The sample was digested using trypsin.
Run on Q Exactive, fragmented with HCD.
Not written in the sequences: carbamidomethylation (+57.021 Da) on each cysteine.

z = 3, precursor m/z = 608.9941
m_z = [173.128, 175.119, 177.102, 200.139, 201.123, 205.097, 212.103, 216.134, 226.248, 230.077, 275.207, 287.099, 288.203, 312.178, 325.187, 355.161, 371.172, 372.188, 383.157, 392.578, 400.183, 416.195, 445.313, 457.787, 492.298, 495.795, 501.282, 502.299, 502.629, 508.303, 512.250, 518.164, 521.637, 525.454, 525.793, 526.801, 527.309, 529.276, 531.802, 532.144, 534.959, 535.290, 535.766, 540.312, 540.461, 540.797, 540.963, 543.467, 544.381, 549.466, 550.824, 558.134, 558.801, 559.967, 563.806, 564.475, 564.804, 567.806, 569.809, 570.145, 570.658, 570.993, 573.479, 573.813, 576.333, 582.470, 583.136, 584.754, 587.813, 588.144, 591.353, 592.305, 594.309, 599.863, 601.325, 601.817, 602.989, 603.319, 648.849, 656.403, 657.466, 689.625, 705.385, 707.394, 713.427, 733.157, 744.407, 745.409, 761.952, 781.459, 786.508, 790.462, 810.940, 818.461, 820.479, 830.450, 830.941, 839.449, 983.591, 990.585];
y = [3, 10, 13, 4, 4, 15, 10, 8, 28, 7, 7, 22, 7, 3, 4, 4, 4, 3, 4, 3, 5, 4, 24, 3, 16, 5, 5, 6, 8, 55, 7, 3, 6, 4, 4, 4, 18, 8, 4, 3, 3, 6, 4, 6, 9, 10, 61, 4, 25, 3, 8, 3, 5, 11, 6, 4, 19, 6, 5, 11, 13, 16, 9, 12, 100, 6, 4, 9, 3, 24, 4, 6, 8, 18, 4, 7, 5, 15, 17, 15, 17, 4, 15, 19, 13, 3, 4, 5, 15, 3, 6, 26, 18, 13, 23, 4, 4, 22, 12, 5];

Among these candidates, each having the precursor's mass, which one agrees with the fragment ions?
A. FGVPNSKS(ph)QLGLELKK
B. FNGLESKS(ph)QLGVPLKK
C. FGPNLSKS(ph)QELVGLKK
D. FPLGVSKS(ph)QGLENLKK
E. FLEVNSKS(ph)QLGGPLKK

Best fit: C
A count of matched b and y ions gives 4 for A, 2 for B, 15 for C, 3 for D and 3 for E.

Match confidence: 0.98
Peaks accounted for: 173.128 = LS-CO internal, 177.102 = a2+, 201.123 = LS internal, 205.097 = b2+, 212.103 = PN internal, 216.134 = SK internal, 275.207 = y2+, 325.187 = PNL internal, 416.195 = b4+, 445.313 = y4+, 457.787 = y8++, 492.298 = y9-H3PO4++, 501.282 = a5+, 512.250 = b5-NH3+, 529.276 = b5+, 535.766 = b10-H3PO4++, 540.312 = PNLSK internal, 540.963 = y14+++, 544.381 = y5+, 559.967 = y15+++, 576.333 = parent-H3PO4+++, 584.754 = b10++, 592.305 = b11-H3PO4++, 599.863 = y11-H3PO4++, 602.989 = parent-H2O+++, 603.319 = parent-NH3+++, 648.849 = y11++, 656.403 = y12-H3PO4++, 657.466 = y6+, 705.385 = y12++, 713.427 = y13-H3PO4++, 744.407 = b7+, 761.952 = y14-H3PO4++, 786.508 = y7+, 790.462 = y15-H3PO4++, 810.940 = y14++, 830.450 = y15-H2O++, 839.449 = y15++, 983.591 = y9-H3PO4+